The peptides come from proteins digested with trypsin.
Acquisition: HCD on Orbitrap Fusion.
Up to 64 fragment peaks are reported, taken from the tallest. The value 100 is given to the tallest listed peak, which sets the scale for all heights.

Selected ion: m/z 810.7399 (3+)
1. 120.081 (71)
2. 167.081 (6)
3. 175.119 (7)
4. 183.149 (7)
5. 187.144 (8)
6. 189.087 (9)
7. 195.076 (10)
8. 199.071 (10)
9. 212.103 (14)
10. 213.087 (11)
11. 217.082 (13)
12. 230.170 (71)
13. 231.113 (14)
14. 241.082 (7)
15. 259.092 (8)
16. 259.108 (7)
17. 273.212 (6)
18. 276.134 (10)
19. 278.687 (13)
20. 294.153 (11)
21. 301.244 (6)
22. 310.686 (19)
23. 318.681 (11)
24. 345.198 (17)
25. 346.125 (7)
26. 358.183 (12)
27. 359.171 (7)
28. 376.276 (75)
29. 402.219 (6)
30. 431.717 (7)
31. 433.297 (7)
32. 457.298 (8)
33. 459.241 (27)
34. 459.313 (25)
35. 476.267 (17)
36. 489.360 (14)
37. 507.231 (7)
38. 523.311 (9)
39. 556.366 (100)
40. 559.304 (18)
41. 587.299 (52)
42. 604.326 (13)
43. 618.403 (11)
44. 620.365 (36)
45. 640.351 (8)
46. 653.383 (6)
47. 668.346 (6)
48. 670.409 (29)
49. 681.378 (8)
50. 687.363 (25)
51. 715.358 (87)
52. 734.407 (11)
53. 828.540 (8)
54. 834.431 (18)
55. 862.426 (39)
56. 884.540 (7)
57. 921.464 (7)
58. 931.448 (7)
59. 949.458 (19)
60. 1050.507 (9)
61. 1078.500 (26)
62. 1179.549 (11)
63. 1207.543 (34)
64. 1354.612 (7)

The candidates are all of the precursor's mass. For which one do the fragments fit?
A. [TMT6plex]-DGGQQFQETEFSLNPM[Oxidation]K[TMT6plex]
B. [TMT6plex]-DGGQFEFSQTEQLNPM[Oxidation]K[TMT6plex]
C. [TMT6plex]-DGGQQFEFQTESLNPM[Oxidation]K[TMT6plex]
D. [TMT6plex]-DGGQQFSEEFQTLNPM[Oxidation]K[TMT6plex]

The answer is D.

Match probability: 99%
What each peak is:
mz,ion
120.081,imm(F)
189.087,int SE-CO
199.071,int SE-H2O
212.103,int NP
217.082,int SE
230.170,tag ion
241.082,int EE-H2O
259.092,int EE
276.134,int QF
278.687,y3-CH4SO(2+)
310.686,y3(2+)
345.198,b1
346.125,int SEE
376.276,y1
402.219,b2
459.241,b3
459.313,y2-CH4SO
523.311,y2
556.366,y3-CH4SO
559.304,a4
587.299,b4
620.365,y3
668.346,y9-NH3(2+)
670.409,y4-CH4SO
687.363,a5
715.358,b5
734.407,y4
834.431,a6
862.426,b6
884.540,y6-CH4SO
921.464,a7
931.448,b7-H2O
949.458,b7
1050.507,a8
1078.500,b8
1179.549,a9
1207.543,b9
1354.612,b10